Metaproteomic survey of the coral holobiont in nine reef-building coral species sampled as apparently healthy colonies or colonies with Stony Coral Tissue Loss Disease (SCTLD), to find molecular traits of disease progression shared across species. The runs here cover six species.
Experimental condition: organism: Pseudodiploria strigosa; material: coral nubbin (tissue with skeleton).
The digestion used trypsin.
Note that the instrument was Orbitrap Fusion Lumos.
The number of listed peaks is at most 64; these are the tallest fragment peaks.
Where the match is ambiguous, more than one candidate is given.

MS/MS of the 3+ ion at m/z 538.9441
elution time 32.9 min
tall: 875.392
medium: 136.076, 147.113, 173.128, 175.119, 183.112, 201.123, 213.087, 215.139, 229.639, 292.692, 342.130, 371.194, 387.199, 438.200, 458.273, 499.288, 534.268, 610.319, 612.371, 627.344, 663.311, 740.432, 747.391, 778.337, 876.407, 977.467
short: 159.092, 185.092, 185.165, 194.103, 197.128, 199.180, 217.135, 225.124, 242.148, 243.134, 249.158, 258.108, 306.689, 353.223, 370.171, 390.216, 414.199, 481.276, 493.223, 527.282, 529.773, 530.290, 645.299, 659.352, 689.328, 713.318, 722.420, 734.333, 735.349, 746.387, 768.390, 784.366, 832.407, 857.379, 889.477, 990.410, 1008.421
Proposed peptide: LKQELQPDEFPDR - secure
Modifications: none
Chemical formula: C71H111N19O24
Theoretical neutral mass: 1613.8049 Da
Precursor mass error: +3.4 ppm
Observed mass: 1613.810 Da
Cleavage: one end was not made by the enzyme
Order not fixed by the main ion series: L1-E4, P11-D12
Labelled peaks:
m/z 175.119: y1
m/z 387.199: y3
m/z 194.103: y3++
m/z 534.268: y4
m/z 663.311: y5
m/z 778.337: y6
m/z 875.392: y7
m/z 438.200: y7++
m/z 499.288: b4
m/z 612.371: b5
m/z 306.689: b5++
m/z 740.432: b6
m/z 370.171: y3-NH3
m/z 645.299: y5-H2O
m/z 857.379: y7-H2O
m/z 493.223: y8-H2O++
m/z 353.223: b3-NH3
m/z 481.276: b4-H2O
m/z 722.420: b6-H2O
m/z 185.092: internal PD-CO
m/z 213.087: internal PD
m/z 215.139: internal EL-CO
m/z 225.124: internal EL-H2O
m/z 242.148: internal LQ
m/z 243.134: internal EL
m/z 258.108: internal QE
m/z 342.130: internal PDE
m/z 371.194: internal QEL